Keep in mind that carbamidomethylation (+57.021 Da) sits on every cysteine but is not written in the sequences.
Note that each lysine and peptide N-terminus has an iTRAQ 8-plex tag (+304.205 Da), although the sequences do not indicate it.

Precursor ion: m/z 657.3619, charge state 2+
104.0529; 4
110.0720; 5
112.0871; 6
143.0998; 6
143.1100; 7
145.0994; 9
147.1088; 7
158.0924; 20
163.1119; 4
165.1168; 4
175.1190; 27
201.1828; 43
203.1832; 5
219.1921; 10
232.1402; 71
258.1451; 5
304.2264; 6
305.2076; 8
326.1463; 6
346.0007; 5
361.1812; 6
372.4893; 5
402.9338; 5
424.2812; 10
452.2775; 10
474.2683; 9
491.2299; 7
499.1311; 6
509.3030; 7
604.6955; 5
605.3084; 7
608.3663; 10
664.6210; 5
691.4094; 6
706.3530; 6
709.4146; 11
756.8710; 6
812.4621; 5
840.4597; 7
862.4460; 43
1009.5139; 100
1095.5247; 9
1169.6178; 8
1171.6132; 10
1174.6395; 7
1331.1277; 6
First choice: FGVTMIEGR - firm
Calculated mass: 1312.7116 Da; Precursor mass error: -1.8 ppm; Explained intensity: 47%; From protein: S1 motif domain-containing protein (PCOR1329_LOCUS49238, A0ABN9UK49); Precursor neutral mass: 1312.709 Da; Order not shown by the fragments: none
Fragment assignments: immonium M (104.05), immonium R-NH3 (112.09), y1-NH3 (158.09), y1 (175.12), y2 (232.14), internal-GVT (258.15), y3 (361.18), a1 (424.28), b1 (452.28), y4 (474.27), b2 (509.30), y5 (605.31), b3 (608.37), b4-H2O (691.41), y6 (706.35), b4 (709.41), a5 (812.46), b5 (840.46), y8 (862.45)

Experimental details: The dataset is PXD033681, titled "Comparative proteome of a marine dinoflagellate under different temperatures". Sample from Prorocentrum donghaiense. The study asks how temperature changes the proteome of the marine dinoflagellate Prorocentrum donghaiense. Cultures were acclimated semi-continuously at 19, 22, 25 and 28 °C, and two biological replicates per temperature were combined in one iTRAQ 8-plex set that was fractionated before LC-MS/MS. The sample was digested using trypsin. Instrument and fragmentation method: Q Exactive, HCD.